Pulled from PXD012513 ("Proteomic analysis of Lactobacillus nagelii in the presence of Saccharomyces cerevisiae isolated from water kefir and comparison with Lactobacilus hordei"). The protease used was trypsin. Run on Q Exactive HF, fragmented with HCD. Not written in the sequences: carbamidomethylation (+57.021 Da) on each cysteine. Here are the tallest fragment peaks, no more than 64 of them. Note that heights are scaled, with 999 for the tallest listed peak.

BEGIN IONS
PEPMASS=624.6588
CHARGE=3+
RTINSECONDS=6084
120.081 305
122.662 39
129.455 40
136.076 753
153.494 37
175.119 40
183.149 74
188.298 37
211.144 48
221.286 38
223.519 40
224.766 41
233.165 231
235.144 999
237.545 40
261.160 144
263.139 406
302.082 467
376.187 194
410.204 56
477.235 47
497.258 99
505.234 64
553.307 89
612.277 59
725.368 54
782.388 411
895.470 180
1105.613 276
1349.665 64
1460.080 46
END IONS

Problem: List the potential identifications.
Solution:
  YVFLDEPILGLDANHR	99%

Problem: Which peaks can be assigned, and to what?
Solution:
- a2, 235.14
- immonium Y, 136.08
- y7, 782.39
- b2, 263.14
- immonium F, 120.08
- y10, 1105.61
- int(FL-CO), 233.17
- int(FLD), 376.19
- y8, 895.47
- int(FL), 261.16
- y4, 497.26
- y10²⁺, 553.31
- int(PI-CO), 183.15
- y12, 1349.67
- y5, 612.28
- b3, 410.20
- y6, 725.37
- int(PI), 211.14
- y1, 175.12

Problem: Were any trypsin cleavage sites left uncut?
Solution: None present.

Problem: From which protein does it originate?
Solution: Multidrug ABC transporter ATP-binding protein (BSQ49_01335, A0A3S6QMZ5, Liquorilactobacillus hordei), residues 148 to 163.

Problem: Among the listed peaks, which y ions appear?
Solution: y1, y4, y5, y6, y7, y8, y10 and y12.

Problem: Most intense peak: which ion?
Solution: The peak at m/z 235.144 is assigned to a2, which represents the first 2 residues (YV), charge 1+, minus CO.